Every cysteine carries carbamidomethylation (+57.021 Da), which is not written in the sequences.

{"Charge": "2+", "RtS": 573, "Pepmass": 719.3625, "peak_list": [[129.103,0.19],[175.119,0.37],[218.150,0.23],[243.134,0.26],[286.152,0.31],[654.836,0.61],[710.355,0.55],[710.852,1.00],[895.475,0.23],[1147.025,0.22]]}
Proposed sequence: ERQEHELINNR - 90%
Modifications: none
Chemical formula: C58H96N22O21
Theoretical neutral mass: 1436.7120 Da
From protein: Cyclic nucleotide-binding domain protein (MXAN_6249, Q1CYZ5)
Residues: 292-302
Precursor neutral mass: 1436.710 Da
Order not shown by the fragments: Q3-E4, H5-N10
Fragment ions:
| m/z | ion |
|---|---|
| 175.119 | y1+ |
| 895.475 | y7+ |
| 654.836 | y10++ |
| 286.152 | b2+ |
| 710.355 | parent-H2O++ |
| 710.852 | parent-NH3++ |
| 243.134 | EL internal |

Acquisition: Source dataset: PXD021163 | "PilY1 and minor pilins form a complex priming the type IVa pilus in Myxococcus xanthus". The biological source of the sample is Myxococcus xanthus DK 1622. Sample details: strain: DK1622 derivative. Proteins were subjected to digestion with trypsin. The instrument was Q Exactive.